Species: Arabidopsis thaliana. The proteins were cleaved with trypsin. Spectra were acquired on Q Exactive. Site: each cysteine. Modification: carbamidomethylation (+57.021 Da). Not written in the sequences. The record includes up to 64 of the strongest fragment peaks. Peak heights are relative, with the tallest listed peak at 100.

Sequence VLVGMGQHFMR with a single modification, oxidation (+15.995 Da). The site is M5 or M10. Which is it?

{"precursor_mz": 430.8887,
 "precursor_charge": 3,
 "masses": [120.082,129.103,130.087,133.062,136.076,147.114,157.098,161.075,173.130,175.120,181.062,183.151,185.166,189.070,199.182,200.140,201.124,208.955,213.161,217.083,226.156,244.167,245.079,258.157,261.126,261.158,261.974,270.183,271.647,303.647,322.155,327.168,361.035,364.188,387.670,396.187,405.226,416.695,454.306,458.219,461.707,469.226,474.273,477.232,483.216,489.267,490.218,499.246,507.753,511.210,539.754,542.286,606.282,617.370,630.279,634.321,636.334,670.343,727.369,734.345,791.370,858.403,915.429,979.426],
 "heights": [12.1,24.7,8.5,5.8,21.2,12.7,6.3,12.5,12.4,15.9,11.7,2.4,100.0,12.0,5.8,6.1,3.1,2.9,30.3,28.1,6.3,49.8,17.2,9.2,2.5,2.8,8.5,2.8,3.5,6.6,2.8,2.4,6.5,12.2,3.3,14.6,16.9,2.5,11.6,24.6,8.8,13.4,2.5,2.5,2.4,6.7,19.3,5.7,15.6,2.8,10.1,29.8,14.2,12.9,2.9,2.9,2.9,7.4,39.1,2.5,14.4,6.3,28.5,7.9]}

Placement on M10 fits y6^2+ at 396.187, y4 at 606.282 and y6 at 791.370; placement on M5 does not. The modified site is M10, giving VLVGMGQHFM[+15.9949]R.

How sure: 99%
Identified fragments:
m/z 185.166: a2
m/z 727.369: y6-CH4SO
m/z 213.161: b2
m/z 542.286: y4-CH4SO
m/z 915.429: y8-CH4SO
m/z 458.219: y8-CH4SO^2+
m/z 490.218: y8^2+
m/z 405.226: y3-CH4SO
m/z 175.120: y1
m/z 507.753: y9-CH4SO^2+
m/z 396.187: y6^2+
m/z 791.370: y6
m/z 606.282: y4
m/z 469.226: y3
m/z 364.188: y6-CH4SO^2+
m/z 120.082: immonium F
m/z 539.754: y9^2+
m/z 258.157: y2-CH4SO
m/z 461.707: y7^2+
m/z 979.426: y8
m/z 670.343: y5-CH4SO
m/z 303.647: y4^2+
m/z 858.403: y7-CH4SO
m/z 271.647: y4-CH4SO^2+
m/z 387.670: y6-NH3^2+
m/z 270.183: internal LVG
m/z 322.155: y2
m/z 734.345: y5